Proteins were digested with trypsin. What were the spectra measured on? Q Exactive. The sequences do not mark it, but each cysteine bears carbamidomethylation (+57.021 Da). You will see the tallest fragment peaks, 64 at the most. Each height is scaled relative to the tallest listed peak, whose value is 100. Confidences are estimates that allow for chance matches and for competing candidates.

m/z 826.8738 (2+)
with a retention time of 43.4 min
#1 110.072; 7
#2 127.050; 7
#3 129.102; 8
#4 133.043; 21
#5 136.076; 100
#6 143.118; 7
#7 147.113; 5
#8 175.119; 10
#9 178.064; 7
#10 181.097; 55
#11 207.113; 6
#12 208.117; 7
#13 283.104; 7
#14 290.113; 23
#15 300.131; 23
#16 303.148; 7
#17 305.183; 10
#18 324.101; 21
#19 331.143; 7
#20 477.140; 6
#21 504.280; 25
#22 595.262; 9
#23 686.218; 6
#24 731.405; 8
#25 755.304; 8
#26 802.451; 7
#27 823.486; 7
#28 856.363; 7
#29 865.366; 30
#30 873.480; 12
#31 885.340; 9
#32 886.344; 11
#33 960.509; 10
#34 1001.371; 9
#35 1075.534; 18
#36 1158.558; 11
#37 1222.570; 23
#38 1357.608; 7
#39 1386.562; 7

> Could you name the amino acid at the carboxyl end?
Lysine (K)

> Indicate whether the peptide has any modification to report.
Yes. To report: oxidation on M5.

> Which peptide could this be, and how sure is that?
GNQMM(+15.99)DSAANIAQSAK
Certainty: firm, 98%

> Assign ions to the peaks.
y(5) 504.280, y(12) 1222.570, b(3) 300.131, y(11) 1075.534, y(9) 873.480, y(10) 960.509, y(3) 305.183, y(1)-H2O 129.102, y(7) 731.405, b(3)-NH3 283.104, y(8) 802.451, y(1) 147.113

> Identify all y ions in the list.
y1, y3, y5, y7, y8, y9, y10, y11 and y12.